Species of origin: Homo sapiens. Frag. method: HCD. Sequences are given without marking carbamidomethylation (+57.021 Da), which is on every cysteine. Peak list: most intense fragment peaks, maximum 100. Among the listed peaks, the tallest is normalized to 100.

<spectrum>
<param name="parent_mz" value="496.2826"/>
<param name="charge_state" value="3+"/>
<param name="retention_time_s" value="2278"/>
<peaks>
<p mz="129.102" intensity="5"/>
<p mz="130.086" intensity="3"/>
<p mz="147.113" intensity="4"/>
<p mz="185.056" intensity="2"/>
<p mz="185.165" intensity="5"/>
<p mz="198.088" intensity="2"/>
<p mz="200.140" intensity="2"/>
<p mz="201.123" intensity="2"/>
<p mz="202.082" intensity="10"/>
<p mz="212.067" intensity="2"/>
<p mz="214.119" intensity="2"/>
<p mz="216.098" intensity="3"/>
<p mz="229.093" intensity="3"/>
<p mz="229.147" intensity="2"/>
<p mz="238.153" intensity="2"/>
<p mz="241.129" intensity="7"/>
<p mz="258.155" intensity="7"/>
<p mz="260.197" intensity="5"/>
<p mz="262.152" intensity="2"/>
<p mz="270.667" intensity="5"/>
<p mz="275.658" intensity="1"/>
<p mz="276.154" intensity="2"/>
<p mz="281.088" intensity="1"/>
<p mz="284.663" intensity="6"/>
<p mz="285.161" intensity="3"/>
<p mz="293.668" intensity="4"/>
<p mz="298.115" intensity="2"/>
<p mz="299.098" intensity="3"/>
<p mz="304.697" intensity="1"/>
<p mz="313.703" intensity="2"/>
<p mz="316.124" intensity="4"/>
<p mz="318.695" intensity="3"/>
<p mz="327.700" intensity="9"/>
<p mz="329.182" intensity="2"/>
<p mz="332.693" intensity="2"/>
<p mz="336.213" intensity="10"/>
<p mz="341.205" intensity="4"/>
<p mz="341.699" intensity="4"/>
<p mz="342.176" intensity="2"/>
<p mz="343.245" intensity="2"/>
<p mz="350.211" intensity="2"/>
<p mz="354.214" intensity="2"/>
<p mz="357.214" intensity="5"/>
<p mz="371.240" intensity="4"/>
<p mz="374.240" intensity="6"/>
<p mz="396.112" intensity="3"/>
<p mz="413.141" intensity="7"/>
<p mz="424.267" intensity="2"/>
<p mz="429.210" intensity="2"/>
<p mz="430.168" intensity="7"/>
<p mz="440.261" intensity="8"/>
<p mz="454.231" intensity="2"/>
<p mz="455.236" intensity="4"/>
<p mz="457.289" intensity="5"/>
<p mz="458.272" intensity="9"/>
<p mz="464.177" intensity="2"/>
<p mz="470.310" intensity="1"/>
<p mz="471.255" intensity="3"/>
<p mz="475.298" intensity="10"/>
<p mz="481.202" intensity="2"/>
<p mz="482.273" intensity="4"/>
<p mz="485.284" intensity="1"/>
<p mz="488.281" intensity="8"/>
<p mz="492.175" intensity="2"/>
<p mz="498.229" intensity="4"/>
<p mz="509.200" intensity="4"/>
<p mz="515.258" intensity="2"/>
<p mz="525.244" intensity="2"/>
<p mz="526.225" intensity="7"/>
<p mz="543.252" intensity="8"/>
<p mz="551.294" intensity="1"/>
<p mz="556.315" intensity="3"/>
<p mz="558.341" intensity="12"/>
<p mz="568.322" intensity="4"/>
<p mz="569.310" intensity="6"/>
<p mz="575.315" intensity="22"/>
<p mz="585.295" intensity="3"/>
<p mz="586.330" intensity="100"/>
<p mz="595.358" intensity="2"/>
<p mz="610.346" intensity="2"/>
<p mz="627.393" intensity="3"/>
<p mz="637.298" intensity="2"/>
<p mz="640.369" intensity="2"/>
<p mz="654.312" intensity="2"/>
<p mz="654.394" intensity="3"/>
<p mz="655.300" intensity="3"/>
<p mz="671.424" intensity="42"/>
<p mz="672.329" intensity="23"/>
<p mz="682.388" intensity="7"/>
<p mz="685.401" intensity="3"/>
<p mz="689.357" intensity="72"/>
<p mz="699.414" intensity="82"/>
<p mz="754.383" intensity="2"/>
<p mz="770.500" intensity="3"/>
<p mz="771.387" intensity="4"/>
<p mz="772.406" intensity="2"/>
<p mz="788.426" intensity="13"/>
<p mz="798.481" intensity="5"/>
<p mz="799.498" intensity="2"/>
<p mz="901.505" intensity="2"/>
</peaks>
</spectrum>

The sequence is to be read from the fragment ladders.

Neutral precursor mass: 1485.826 Da, from m/z 496.2826 at charge 3+.

Stepping through the y ions from the C-terminus, beginning from water plus a proton (19.018):
y1 147.113: +128.095 = K
y2 260.197: +113.084 = L/I
y3 374.240: +114.043 = N
y4 488.281: +114.041 = N
y5 575.315: +87.034 = S
y6 689.357: +114.042 = N
y7 788.426: +99.069 = V
y8 901.505: +113.079 = L/I
The last y ion falls 585.33 short of MH+, which corresponds to a gap, left open

b ions: N-terminus first, starting mass one proton (1.007):
b 586.330: +585.323 = a gap, left open
b 699.414: +113.084 = L/I
b 798.481: +99.067 = V

The steps fix (585.323 Da)LVNSNNLK, where a mass stands for residues that they leave open. I and L are not distinguished.

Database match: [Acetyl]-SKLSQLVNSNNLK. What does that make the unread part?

[Acetyl]-SKLSQ weighs 585.312, for the gap of 585.323.
Total: 1485.815 Da calculated, 1485.826 Da from the precursor.

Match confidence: strong
Fragment matches:
129.102,y1-H2O+
130.086,y1-NH3+
147.113,y1+
198.088,internal SQ-H2O
201.123,internal LS
202.082,internal NS
214.119,internal VN
216.098,internal SQ
229.093,internal NN
260.197,y2+
284.663,b5-H2O++
293.668,b5++
298.115,internal NSN-H2O
316.124,internal NSN
329.182,internal LSQ
341.205,b6-H2O++
341.699,b6-NH3++
342.176,internal NNL
350.211,b6++
357.214,y3-NH3+
374.240,y3+
429.210,internal SNNL
430.168,internal NSNN
471.255,y4-NH3+
488.281,y4+
575.315,y5+
586.330,b5+
672.329,y6-NH3+
682.388,b6-NH3+
689.357,y6+
699.414,b6+
771.387,y7-NH3+
788.426,y7+
798.481,b7+
901.505,y8+